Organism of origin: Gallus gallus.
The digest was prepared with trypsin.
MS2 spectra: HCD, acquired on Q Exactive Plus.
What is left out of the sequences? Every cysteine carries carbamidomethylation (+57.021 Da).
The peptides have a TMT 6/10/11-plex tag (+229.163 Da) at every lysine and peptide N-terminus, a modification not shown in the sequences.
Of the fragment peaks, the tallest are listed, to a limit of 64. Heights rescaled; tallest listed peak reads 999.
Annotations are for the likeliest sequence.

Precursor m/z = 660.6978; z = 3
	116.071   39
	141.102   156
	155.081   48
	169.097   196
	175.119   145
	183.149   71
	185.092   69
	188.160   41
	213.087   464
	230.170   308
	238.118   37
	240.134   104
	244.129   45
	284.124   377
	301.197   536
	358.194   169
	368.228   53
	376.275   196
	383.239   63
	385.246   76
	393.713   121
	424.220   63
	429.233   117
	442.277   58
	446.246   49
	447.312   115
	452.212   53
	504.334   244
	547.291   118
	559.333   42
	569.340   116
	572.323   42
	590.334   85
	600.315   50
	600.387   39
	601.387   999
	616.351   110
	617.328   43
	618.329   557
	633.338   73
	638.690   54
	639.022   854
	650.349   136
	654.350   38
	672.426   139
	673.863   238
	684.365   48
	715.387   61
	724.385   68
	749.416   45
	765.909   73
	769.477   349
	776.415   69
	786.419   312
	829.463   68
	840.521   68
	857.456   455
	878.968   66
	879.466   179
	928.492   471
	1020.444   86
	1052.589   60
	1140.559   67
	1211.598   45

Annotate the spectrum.
376.275	y(1) +K
447.312	y(2) +A
504.334	y(3) +G
601.387	y(4) +P
301.197	y(4)^2+
672.426	y(5) +A
769.477	y(6) +P
385.246	y(6)^2+
840.521	y(7) +A
1052.589	y(9) +PD
446.246	b(2) +SE
547.291	b(3) +T
618.329	b(4) +A
715.387	b(5) +P
786.419	b(6) +A
857.456	b(7) +A
928.492	b(8) +A
1211.598	b(11) +PDA
600.315	b(4)-18
590.334	a(4)
829.463	a(7)
141.102	int AP-28
155.081	int PG
169.097	int AP
185.092	int PD-28
213.087	int PD
240.134	int APA
284.124	int APD
452.212	int PDAPA
230.170	tag ion

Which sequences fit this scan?
* SETAPAAAPDAPAPGAK	99%

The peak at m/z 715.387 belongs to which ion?
That peak, m/z 715.387, is b(5): the first 5 residues (SETAP), charge 1+.

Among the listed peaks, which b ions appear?
b2, b3, b4, b5, b6, b7, b8 and b11.

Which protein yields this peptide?
Histone H1.01 (P08284), residues 2 to 18; number of other genes with the same peptide: 1.